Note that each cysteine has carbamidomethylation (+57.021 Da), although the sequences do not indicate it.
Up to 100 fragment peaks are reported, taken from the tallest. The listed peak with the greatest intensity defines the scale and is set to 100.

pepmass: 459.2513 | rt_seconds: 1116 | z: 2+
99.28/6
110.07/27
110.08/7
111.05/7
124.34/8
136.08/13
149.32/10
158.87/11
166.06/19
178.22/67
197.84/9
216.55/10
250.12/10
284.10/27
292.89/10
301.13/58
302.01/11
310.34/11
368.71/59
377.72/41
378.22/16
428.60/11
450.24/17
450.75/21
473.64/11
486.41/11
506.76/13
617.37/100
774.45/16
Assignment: GPK(+114.04)AFQR
ID confidence: uncertain
Neutral mass: 916.488 Da
What each peak is: y3+ at 450.24

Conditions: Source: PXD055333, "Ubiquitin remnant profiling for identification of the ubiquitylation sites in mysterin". Taxonomy: Homo sapiens. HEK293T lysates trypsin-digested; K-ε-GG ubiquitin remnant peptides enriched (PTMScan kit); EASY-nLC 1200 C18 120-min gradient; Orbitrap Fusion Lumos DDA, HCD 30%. Recorded for this sample: strain: HEK293T; material: cells; genotype: mysterin RZ finger mutant (H4509A) overexpression; extract: K-ε-GG ubiquitin remnant peptide enrichment. Proteins were proteolysed with trypsin. The peptide ions were fragmented by HCD; the mass spectrometer was Orbitrap Fusion Lumos.